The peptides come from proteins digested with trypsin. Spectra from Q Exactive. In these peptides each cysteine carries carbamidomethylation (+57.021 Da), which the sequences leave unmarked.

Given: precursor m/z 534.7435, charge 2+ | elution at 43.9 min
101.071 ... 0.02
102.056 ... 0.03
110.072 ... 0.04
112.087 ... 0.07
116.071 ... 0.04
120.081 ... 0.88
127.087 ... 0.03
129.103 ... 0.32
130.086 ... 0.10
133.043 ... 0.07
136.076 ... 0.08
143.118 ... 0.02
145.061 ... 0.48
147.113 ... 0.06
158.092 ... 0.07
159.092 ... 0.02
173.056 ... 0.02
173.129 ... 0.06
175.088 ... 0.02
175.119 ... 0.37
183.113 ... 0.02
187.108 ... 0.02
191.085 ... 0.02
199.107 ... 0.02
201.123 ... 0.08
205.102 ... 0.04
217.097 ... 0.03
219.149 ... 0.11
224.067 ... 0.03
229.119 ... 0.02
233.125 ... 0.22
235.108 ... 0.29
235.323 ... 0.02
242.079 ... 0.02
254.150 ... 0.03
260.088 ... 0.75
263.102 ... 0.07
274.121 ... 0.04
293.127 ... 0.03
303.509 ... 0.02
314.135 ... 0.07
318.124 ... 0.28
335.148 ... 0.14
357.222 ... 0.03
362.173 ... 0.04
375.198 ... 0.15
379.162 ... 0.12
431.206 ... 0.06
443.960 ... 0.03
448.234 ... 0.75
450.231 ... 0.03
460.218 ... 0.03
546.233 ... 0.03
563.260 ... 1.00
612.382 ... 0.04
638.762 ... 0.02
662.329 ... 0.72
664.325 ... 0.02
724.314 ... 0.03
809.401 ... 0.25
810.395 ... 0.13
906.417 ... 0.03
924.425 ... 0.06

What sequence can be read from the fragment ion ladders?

For the precursor at m/z 534.7435 in charge state 2+, the neutral mass is 1067.472 Da.

From a start of water plus a proton (19.018), the y ions read from the C-terminal end:
y1 175.119: +156.101 = R
y2 335.148: +160.029 = C(+57.02)
y3 448.234: +113.086 = L/I
y4 563.260: +115.026 = D
y5 662.329: +99.069 = V
y6 809.401: +147.072 = F
y7 924.425: +115.024 = D
What is left from the last y ion to MH+: 144.05 = possibly G + S

From a start of one proton (1.007), the b ions read from the N-terminal end:
b2 145.061: +144.054 = possibly G + S
b3 260.088: +115.027 = D

Combined: (144.054 Da)DFVDLCR. These steps give only the mass of each gap. L = Leu or Ile.

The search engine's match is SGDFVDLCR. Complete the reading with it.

- SG: calculated 144.053, observed 144.054
Its calculated mass is 1067.471 Da, and the precursor gives 1067.472.

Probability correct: 0.99
Peak assignments:
ion	m/z
Imm-R-NH3	112.087
Imm-F	120.081
Imm-C(cam)	133.043
b2	145.061
y1-NH3	158.092
int. GD	173.056
y1	175.119
int. DL-CO	201.123
int. DL	229.119
int. DF-CO	235.108
b3-H2O	242.079
b3	260.088
int. DF	263.102
int. LC	274.121
y2-NH3	318.124
y2	335.148
int. DFV	362.173
y3-NH3	431.206
y3	448.234
y4-NH3	546.233
y4	563.260
y5	662.329
y6	809.401
y7-H2O	906.417
y7	924.425